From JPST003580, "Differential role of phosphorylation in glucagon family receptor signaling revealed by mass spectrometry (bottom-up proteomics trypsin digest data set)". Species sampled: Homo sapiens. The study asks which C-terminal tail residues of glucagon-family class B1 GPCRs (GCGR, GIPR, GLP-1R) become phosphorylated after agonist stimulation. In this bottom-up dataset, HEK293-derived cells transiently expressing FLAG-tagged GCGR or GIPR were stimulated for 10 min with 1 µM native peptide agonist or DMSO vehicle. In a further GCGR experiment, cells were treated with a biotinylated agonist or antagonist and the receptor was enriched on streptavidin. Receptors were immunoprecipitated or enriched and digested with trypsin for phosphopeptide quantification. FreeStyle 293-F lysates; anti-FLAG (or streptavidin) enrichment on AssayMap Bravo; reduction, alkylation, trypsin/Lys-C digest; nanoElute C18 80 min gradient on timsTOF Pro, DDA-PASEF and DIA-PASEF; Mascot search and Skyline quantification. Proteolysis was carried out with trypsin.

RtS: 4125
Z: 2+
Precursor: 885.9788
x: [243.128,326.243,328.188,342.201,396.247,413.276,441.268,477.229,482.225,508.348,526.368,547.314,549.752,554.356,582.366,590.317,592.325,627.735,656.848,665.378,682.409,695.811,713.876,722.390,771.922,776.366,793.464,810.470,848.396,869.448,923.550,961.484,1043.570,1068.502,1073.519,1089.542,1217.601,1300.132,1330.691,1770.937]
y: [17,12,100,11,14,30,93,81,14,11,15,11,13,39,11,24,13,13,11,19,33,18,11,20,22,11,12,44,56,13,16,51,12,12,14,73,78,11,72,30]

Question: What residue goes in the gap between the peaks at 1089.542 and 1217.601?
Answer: The difference is 128.059, which corresponds to glutamine (Q), residue mass 128.059.

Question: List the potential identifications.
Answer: IDVLLQQIEELGSEGK (99%)

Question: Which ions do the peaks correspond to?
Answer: 328.188 = b3; 441.268 = b4; 477.229 = y5; 1217.601 = y11; 1089.542 = y10; 1330.691 = y12; 848.396 = y8; 961.484 = y9; 810.470 = b7; 554.356 = b5; 682.409 = b6; 413.276 = a4; 1770.937 = precursor; 590.317 = y6; 771.922 = y14^2; 722.390 = y13^2; 665.378 = b6-17; 923.550 = b8; 326.243 = int VLL; 713.876 = y13-17^2; 656.848 = y12-18^2